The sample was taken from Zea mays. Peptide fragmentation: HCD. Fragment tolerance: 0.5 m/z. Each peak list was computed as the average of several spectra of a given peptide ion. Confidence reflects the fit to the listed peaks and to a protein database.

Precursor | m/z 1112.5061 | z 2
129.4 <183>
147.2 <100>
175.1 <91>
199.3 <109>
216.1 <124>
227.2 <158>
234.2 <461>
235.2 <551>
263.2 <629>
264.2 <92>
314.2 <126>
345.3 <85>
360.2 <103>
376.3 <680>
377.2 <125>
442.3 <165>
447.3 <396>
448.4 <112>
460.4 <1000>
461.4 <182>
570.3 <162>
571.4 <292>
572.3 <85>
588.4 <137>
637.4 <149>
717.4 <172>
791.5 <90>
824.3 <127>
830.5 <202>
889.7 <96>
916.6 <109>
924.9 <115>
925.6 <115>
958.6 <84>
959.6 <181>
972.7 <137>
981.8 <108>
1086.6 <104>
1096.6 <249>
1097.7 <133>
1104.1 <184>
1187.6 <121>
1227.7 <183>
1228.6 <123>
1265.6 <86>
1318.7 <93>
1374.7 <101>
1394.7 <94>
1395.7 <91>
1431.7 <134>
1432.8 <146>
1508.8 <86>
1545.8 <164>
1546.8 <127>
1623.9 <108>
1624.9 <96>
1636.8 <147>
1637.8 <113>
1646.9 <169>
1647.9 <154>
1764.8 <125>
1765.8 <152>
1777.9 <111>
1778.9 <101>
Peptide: DFLAMTNGFMHELEQPESK - very high, 99%
Mods: none
Elemental formula: C97H146N24O32S2
Calculated mass: 2222.9976 Da
Explained intensity: 78%
Bond coverage: 16 of 18
Residues whose order the peaks leave open: D1-F2, P16-E17
Ion assignments: 147.2 -> y1 | 216.1 -> y2-H2O | 234.2 -> y2 | 235.2 -> a2 | 263.2 -> b2 | 345.3 -> y3-H2O | 376.3 -> b3 | 377.2 -> b3+i | 442.3 -> y4-H2O | 447.3 -> b4 | 448.4 -> b4+i | 460.4 -> y4 | 461.4 -> y4+i | 570.3 -> y5-H2O | 571.4 -> y5-NH3 | 572.3 -> y5-NH3+i | 588.4 -> y5 | 717.4 -> y6 | 830.5 -> y7 | 889.7 -> y15^2 | 959.6 -> y8 | 972.7 -> y17-H2O^2 | 981.8 -> y17^2 | 1096.6 -> y9 | 1097.7 -> y9+i | 1227.7 -> y10 | 1228.6 -> y10+i | 1265.6 -> b11 | 1374.7 -> y11 | 1394.7 -> b12 | 1395.7 -> b12+i | 1431.7 -> y12 | 1432.8 -> y12+i | 1545.8 -> y13 | 1546.8 -> y13+i | 1636.8 -> b14 | 1637.8 -> b14+i | 1646.9 -> y14 | 1647.9 -> y14+i | 1764.8 -> b15 | 1765.8 -> b15+i | 1777.9 -> y15 | 1778.9 -> y15+i